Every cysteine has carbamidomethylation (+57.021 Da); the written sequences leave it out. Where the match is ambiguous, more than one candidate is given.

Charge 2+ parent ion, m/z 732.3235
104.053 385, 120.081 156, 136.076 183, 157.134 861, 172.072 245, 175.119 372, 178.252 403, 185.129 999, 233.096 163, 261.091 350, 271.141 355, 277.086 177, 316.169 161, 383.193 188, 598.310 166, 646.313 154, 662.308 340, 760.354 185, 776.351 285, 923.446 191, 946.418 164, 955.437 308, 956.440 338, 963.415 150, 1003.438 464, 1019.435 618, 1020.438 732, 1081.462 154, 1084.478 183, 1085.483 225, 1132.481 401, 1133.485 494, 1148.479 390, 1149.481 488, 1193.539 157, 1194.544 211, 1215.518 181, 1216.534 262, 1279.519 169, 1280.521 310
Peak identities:
175.119	y1 +R
662.308	y5
776.351	y6 +N
1019.435	y9 +GGE
1148.479	y10 +E
1279.519	y11 +M
185.129	b2 +AL
316.169	b3 +M
598.310	y5-CH4SO
955.437	y9-CH4SO
1084.478	y10-CH4SO
1215.518	y11-CH4SO
157.134	a2
104.053	immonium M
956.440	y9-CH4SO M+1
1020.438	y9 M+1
1085.483	y10-CH4SO M+1
1149.481	y10 M+1
Proposed sequence: ALMEGGENGPWM(+15.99)R 0.55; ALM(+15.99)EGGENGPWMR 0.45
The site of the modification is ambiguous.
Protein match: Acyl-CoA dehydrogenase family member 10 (ACAD10, Q6JQN1); Protein positions: 78-90; Organism: Homo sapiens

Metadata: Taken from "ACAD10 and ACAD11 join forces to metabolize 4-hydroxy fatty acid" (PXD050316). Sample: Homo sapiens. HA/SBP-tagged ACAD10 affinity-purified from HepG2 lysate with anti-HA or streptavidin beads; S-Trap digestion with trypsin/LysC; nano-LC reversed-phase C18 gradient; Orbitrap Fusion Lumos DDA with HCD, Orbitrap MS1/MS2; Proteome Discoverer Sequest search. Sample details: material: cell lysate affinity pull-down; extract: anti-HA pull-down. Proteins were digested with trypsin. MS2 spectra: HCD, acquired on Orbitrap Fusion Lumos.